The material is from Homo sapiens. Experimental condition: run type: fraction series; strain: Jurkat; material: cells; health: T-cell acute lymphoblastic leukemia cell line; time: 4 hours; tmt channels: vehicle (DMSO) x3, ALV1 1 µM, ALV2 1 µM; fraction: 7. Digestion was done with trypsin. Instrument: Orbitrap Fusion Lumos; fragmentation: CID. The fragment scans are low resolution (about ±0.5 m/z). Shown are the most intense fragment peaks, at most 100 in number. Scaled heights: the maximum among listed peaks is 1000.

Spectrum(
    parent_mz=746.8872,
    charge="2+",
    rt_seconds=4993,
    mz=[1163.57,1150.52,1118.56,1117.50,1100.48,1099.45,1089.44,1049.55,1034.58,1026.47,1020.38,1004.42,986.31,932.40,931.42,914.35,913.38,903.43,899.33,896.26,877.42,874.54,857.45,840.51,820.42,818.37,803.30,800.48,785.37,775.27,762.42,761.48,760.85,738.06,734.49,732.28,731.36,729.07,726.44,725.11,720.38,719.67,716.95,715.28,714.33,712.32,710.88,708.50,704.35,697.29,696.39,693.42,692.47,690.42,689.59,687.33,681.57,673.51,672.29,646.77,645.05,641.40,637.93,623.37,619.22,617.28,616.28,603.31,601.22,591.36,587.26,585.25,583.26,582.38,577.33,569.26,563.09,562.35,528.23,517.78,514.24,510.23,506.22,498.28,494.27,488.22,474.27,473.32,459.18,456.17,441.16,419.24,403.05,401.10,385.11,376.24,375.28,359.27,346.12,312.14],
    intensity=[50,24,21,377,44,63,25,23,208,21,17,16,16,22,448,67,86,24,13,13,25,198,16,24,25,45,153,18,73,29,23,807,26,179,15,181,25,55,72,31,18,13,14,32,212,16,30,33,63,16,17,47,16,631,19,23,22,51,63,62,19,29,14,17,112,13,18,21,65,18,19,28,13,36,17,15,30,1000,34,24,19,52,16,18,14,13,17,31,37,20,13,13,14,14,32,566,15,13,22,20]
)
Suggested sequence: ISEEC(cam)IAQWK(tmt) (near certain)
Mods: carbamidomethylation on C5 and a TMT 6/10/11-plex tag on K10; Monoisotopic mass: 1491.7595 Da; Precursor mass error: +0.3 ppm; Explained intensity: 75%; Cleavages seen: 7 of 9
Fragment matches:
376.24: y1
562.35: y2
690.42: y3
761.48: y4
874.54: y5
1034.58: y6
517.78: y6²⁺
1163.57: y7
459.18: b4
619.22: b5
732.28: b6
803.30: b7
931.42: b8
1117.50: b9
601.22: b5-H2O
714.33: b6-H2O
785.37: b7-H2O
913.38: b8-H2O
1099.45: b9-H2O
704.35: a6
903.43: a8
738.06: parent-H2O²⁺
715.28: b6-H2O iso1
762.42: y4 iso1
932.40: b8 iso1
1118.56: b9 iso1